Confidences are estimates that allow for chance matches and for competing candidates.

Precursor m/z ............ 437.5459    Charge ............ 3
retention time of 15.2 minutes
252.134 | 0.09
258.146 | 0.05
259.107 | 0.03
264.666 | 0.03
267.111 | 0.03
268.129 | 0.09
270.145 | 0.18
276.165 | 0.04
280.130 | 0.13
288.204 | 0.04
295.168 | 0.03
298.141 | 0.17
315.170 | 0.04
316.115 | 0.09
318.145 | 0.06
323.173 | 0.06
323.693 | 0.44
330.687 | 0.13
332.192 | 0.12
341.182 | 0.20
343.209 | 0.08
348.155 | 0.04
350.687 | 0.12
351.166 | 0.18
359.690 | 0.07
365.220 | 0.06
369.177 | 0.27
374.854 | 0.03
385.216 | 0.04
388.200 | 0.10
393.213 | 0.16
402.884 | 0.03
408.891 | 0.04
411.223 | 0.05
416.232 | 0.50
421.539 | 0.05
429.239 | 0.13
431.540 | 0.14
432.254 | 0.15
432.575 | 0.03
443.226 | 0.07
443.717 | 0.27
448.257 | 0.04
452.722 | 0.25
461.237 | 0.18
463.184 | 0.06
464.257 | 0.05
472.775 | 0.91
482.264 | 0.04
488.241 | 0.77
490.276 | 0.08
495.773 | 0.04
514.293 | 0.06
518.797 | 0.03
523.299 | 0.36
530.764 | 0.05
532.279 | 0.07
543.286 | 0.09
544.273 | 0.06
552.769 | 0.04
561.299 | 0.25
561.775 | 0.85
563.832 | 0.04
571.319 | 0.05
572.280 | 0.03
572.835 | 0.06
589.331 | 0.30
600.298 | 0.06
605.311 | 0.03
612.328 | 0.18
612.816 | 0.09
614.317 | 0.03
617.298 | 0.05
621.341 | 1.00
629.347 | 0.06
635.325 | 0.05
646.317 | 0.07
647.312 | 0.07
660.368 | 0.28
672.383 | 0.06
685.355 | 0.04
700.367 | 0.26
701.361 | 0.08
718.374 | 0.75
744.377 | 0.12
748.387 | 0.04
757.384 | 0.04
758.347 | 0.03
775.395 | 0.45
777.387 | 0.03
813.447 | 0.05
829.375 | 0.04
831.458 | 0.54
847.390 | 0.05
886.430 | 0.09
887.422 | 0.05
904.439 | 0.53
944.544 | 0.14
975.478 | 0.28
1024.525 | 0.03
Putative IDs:
#1 STFAEDVEREK (firm, 99%)
Modified residues: none
Theoretical neutral mass: 1309.6150 Da
Error: +0.7 ppm
Share of listed intensity explained: 34%
Bond coverage: 7 of 10
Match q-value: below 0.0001
From protein: Serine/threonine protein kinase (MXAN_5696, Q1D0I9)
Organism: Myxococcus xanthus
Neutral mass: 1309.616 Da
Residues whose order the peaks leave open: S1-T2, R9-K11
Peak labels: y3 (432.254); y4 (561.299); y5 (660.368); y5++ (330.687); y6 (775.395); y6++ (388.200); y7 (904.439); y7++ (452.722); y8 (975.478); y8++ (488.241); y9++ (561.775); y9+++ (374.854); y2-H2O (258.146); y4-H2O (543.286); y4-NH3 (544.273); y6-H2O (757.384); y7-H2O (886.430); y7-H2O++ (443.717); y9-H2O++ (552.769); b3-H2O (318.145); precursor-H2O+++ (431.540); AED internal (316.115); FAE internal (348.155); FAED internal (463.184)

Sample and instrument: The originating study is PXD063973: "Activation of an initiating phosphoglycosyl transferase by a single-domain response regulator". In terms of species, the sample is from Myxococcus xanthus DK 1622. Conditions of this sample: strain: DK1622 background; material: cells. Digested with trypsin. Mass spectrometer: Orbitrap Exploris 480. Fragmentation method: HCD.